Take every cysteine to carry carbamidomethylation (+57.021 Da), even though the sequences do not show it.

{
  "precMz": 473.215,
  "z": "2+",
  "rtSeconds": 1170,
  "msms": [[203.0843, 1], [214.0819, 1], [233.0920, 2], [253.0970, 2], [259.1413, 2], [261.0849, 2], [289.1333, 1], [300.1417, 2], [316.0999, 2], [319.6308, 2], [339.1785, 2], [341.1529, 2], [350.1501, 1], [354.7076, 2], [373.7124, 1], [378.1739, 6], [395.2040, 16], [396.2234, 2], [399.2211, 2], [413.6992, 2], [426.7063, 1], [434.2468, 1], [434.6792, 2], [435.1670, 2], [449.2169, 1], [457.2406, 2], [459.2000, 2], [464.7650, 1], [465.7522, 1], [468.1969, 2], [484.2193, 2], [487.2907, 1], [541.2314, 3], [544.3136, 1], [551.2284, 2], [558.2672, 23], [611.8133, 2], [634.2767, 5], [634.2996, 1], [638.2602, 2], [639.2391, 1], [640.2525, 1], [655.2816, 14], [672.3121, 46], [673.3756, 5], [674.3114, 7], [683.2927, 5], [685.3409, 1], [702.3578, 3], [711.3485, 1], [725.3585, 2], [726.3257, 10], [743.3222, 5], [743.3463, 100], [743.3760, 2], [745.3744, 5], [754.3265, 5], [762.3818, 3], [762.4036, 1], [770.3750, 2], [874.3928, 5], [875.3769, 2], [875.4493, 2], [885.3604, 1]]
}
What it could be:
#1 AMANYYGR (confidence 0.99)
Chemical formula: C41H60N12O12S
Intensity explained: 65%
Bonds covered: 5 of 7
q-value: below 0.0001
Precursor neutral mass: 944.415 Da
Peak identities:
b2: 203.0843
y3-17: 378.1739
y3: 395.2040
b5: 551.2284
y4: 558.2672
y5-17: 655.2816
y5: 672.3121
y6-17: 726.3257
y6: 743.3463
y7: 874.3928

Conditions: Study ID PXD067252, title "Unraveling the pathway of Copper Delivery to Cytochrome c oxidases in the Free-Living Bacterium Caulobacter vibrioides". The sample originates from Caulobacter vibrioides NA1000. Washed cell pellets lysed by pressure disruption with 0.01% SDS; FASP with DTT/iodoacetamide and overnight trypsin digestion; nanoElute C18 25 cm nano-LC coupled to timsTOF Pro, DDA-PASEF, Mascot search. Sample details: strain: NA1000; material: whole cells. Protease used: trypsin. Spectra were acquired on timsTOF Pro.